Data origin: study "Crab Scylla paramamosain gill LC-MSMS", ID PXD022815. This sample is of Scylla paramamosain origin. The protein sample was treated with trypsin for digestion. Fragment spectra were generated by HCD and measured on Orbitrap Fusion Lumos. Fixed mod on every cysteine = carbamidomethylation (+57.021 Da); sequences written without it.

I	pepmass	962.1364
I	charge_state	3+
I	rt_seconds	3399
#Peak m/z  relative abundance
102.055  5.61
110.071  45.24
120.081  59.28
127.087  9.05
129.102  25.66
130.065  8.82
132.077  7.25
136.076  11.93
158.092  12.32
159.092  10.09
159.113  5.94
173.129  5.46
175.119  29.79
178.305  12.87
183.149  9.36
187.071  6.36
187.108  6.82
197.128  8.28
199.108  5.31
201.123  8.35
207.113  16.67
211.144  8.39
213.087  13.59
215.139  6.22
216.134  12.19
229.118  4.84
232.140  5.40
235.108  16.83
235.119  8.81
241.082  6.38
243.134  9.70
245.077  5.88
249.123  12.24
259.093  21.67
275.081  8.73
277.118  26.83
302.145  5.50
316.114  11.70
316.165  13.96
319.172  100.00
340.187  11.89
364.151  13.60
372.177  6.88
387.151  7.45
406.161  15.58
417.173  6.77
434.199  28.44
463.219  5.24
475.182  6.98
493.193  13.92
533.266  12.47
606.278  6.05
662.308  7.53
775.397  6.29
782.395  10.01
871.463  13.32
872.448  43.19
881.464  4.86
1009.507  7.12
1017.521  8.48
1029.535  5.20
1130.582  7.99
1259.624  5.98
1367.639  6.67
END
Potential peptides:
1. VSFEELISKADEAVENNHPLEVN(+0.98)SGR 90%
Mods: deamidation on N23
Intensity explained: 77%
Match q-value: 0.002
Precursor neutral mass: 2883.387 Da
Interpreted peaks:
175.119 → y1
232.140 → y2
319.172 → y3
434.199 → y4
533.266 → y5
662.308 → y6
775.397 → y7
872.448 → y8
1009.507 → y9
187.108 → b2
463.219 → b4
158.092 → y1-NH3
302.145 → y3-NH3
417.173 → y4-NH3
316.165 → b3-H2O
159.113 → a2
173.129 → internal-IS-CO
183.149 → internal-PL-CO
187.071 → internal-AD
201.123 → internal-IS
207.113 → internal-SF-CO
211.144 → internal-PL
215.139 → internal-EL-CO
216.134 → internal-SK
229.118 → internal-VE
235.108 → internal-SF
235.119 → internal-HP
241.082 → internal-EE-H2O
243.134 → internal-EL
245.077 → internal-DE
249.123 → internal-FE-CO
259.093 → internal-EE
277.118 → internal-FE
316.114 → internal-ADE
340.187 → internal-PLE
364.151 → internal-SFE
372.177 → internal-EEL
387.151 → internal-ADEA
406.161 → internal-FEE
493.193 → internal-SFEE
102.055 → imm(E)
110.071 → imm(H)
120.081 → imm(F)